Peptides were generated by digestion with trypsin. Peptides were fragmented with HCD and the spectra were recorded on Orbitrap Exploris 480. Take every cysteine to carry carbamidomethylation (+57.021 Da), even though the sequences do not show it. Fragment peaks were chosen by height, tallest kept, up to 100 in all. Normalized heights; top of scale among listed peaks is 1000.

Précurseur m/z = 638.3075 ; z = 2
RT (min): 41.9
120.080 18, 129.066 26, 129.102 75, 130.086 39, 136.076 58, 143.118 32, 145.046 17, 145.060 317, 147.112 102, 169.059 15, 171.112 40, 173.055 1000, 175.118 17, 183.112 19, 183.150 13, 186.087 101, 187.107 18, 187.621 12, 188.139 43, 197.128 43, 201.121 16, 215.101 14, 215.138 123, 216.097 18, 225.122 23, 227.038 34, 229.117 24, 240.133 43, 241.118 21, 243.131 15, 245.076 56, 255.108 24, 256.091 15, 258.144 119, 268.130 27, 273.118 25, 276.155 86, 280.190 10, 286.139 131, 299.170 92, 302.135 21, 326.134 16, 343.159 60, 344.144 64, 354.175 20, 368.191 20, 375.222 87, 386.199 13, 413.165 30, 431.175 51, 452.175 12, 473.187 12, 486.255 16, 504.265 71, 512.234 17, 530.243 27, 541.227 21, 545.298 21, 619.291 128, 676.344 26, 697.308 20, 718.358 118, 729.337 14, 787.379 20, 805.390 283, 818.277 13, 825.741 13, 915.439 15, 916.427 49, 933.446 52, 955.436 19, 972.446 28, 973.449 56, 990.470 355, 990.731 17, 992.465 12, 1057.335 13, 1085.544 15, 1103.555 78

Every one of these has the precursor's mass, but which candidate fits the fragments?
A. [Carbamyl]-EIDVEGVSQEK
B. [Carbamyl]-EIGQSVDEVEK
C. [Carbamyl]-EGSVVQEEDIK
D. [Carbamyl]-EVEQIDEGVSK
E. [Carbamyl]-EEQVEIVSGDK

B, sequence [Carbamyl]-EIGQSVDEVEK.

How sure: 90%
What each peak is:
147.112: y1+
276.155: y2+
375.222: y3+
504.265: y4+
619.291: y5+
718.358: y6+
805.390: y7+
933.446: y8+
990.470: y9+
1103.555: y10+
173.055: b1+
286.139: b2+
343.159: b3+
129.102: y1-H2O+
130.086: y1-NH3+
486.255: y4-H2O+
787.379: y7-H2O+
915.439: y8-H2O+
916.427: y8-NH3+
973.449: y9-NH3+
1085.544: y10-H2O+
268.130: b2-H2O+
541.227: b5-NH3+
145.060: a1+
258.144: a2+
143.118: internal IG-CO
171.112: internal IG
186.087: internal GQ
187.107: internal SV
201.121: internal EV-CO
215.101: internal VD
216.097: internal QS
229.117: internal EV
245.076: internal DE
255.108: internal GQS-H2O
273.118: internal GQS
299.170: internal IGQ
302.135: internal SVD
326.134: internal VDE-H2O
344.144: internal VDE
386.199: internal IGQS
431.175: internal SVDE
473.187: internal DEVE